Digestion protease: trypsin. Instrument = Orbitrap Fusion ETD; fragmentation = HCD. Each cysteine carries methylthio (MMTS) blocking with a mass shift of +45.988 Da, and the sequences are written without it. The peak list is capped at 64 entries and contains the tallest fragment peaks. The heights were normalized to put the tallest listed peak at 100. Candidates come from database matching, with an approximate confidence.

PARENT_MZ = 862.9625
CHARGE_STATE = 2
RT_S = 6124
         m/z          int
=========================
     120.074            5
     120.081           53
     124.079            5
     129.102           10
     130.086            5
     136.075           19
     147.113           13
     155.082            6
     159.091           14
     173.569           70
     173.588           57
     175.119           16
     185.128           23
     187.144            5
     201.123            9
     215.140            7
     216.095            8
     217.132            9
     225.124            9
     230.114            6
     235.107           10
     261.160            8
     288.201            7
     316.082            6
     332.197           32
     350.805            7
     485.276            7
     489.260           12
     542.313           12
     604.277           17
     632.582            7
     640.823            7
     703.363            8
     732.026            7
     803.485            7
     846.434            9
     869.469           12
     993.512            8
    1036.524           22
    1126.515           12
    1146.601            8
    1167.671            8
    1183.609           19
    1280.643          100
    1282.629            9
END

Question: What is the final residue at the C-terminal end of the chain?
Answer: The residue is arginine (R).

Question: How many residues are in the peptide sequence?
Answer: It has 14 residues.

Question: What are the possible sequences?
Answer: IAFLPFGYLVDQWR (secure)

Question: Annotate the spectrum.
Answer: [(175.119, "y1"), (489.260, "y3"), (604.277, "y4"), (703.363, "y5"), (1036.524, "y8"), (1183.609, "y9"), (1280.643, "y10"), (640.823, "y10²⁺"), (185.128, "b2"), (332.197, "b3"), (261.160, "FL internal"), (120.081, "immonium F"), (136.075, "immonium Y"), (159.091, "immonium W")]

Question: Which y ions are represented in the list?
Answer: y1, y3, y4, y5, y8, y9 and y10.

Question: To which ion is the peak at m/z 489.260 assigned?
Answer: The ion at m/z 489.260 is y3, corresponding to the last 3 residues (QWR), charge 1+.

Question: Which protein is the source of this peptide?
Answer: Angiotensin-converting enzyme (Ace, P09470), residues 467 to 480.